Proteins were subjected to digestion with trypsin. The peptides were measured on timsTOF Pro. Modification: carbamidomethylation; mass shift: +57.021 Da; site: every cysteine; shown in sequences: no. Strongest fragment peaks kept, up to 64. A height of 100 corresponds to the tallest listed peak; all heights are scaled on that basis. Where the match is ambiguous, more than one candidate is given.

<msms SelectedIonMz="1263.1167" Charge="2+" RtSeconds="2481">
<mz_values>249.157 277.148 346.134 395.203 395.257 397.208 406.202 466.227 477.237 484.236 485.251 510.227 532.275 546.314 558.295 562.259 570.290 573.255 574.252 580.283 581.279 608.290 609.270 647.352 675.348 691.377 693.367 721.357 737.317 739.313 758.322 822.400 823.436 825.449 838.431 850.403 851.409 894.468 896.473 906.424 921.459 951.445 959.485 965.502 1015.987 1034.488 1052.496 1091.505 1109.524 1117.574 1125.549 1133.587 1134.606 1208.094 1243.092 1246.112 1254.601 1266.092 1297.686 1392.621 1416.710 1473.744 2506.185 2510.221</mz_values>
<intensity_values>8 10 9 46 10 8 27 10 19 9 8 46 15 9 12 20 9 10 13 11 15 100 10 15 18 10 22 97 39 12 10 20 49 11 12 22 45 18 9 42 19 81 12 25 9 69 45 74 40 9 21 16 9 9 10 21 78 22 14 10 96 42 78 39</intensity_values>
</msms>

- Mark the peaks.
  {"249.157": "a2", "395.203": "y3", "406.202": "b3", "477.237": "b4", "510.227": "y4", "693.367": "a6", "721.357": "b6", "823.436": "y7", "838.431": "y17 2+", "850.403": "b7", "894.468": "y8", "951.445": "b8", "959.485": "y19 2+", "965.502": "y9", "1015.987": "y20-H2O 2+", "1034.488": "b9-H2O", "1052.496": "b9", "1091.505": "b10-H2O", "1109.524": "b10", "1133.587": "y11", "1254.601": "precursor-NH3 2+", "1392.621": "b13", "1416.710": "y14", "1473.744": "y15"}

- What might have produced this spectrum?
  * LYEAMLETTGPADPAAATIVDGYR (prob. 99%)

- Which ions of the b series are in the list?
  b3, b4, b6, b7, b8, b9, b10 and b13.